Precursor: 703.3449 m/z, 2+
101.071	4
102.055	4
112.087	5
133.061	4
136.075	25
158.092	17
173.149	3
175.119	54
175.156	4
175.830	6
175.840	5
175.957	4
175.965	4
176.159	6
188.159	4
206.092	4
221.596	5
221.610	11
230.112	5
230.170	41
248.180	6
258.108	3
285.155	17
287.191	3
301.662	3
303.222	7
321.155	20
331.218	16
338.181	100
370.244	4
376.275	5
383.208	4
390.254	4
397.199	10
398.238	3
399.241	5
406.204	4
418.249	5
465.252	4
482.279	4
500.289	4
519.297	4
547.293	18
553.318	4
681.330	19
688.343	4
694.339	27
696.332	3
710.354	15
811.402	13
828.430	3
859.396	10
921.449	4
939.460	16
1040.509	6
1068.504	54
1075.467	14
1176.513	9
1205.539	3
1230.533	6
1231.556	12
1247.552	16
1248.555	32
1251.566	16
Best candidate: (tmt)-TSEYTQEYR (prob. 0.99)
Mods: a TMT 6/10/11-plex tag on the N-terminus; Mass error: +2.0 ppm; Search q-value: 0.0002; Observed mass: 1404.675 Da; Order taken from the database: none
Matched peaks: 175.119: y1; 338.181: y2; 696.332: y5; 859.396: y6; 1075.467: y8; 331.218: b1; 418.249: b2; 547.293: b3; 710.354: b4; 811.402: b5; 939.460: b6; 1068.504: b7; 1231.556: b8; 158.092: y1-NH3; 321.155: y2-NH3; 921.449: b6-H2O; 303.222: a1; 390.254: a2; 519.297: a3; 1040.509: a7; 694.339: prec-H2O²⁺; 230.112: int(TQ); 258.108: int(QE); 101.071: Q immonium; 102.055: E immonium; 112.087: R-NH3 immonium; 136.075: Y immonium; 230.170: intact tag

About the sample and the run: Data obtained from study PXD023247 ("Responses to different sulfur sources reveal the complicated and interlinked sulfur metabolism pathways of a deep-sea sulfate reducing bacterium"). This sample is of Oceanidesulfovibrio marinus origin. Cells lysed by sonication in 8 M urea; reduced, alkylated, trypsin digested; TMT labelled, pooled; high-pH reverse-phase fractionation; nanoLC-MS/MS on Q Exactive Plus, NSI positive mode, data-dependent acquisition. The sample: run type: fraction series; strain: CS1; material: cells. Enzymatic digestion was performed using trypsin. Spectra were acquired by HCD fragmentation; the instrument was Q Exactive Plus.